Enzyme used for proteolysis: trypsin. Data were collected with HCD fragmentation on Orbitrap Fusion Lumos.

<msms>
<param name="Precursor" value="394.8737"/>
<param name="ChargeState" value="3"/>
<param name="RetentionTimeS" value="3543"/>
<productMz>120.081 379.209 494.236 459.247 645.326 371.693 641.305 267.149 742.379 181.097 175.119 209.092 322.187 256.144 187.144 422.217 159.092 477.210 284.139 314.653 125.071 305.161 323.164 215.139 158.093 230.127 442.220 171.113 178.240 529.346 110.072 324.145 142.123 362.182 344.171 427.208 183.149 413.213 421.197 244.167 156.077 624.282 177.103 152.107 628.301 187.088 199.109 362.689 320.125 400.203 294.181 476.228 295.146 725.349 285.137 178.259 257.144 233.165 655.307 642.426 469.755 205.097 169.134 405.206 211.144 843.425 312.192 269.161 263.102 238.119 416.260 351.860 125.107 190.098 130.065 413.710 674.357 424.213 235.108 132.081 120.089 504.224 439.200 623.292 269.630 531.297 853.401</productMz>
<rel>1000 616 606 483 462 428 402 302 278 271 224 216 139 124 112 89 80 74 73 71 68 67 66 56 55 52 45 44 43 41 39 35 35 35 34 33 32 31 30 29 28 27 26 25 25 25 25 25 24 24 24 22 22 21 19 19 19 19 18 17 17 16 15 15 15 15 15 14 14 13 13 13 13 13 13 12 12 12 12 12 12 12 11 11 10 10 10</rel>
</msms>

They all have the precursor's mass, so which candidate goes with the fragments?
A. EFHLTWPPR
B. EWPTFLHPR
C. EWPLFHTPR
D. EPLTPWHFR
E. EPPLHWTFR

It is D, EPLTPWHFR.

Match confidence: 0.99
Interpreted peaks:
110.07	H immonium
120.08	F immonium
158.09	y1-NH3
159.09	W immonium
175.12	y1
183.15	int(PL-CO)
187.14	int(LT-CO)
199.11	a2
209.09	b2-H2O
211.14	int(PL)
215.14	int(LT)
230.13	y3²⁺
256.14	int(PW-CO)
284.14	int(PW)
285.14	int(HF)
305.16	y2-NH3
312.19	a3
314.65	y4-NH3²⁺
322.19	y2
323.16	y4²⁺
324.15	int(WH)
351.86	y8³⁺
371.69	y5²⁺
413.21	y6-H2O²⁺
421.20	int(PWH)
422.22	y6²⁺
442.22	y3-NH3
459.25	y3
469.76	y7-H2O²⁺
628.30	y4-NH3
645.33	y4
725.35	y5-NH3
742.38	y5
843.43	y6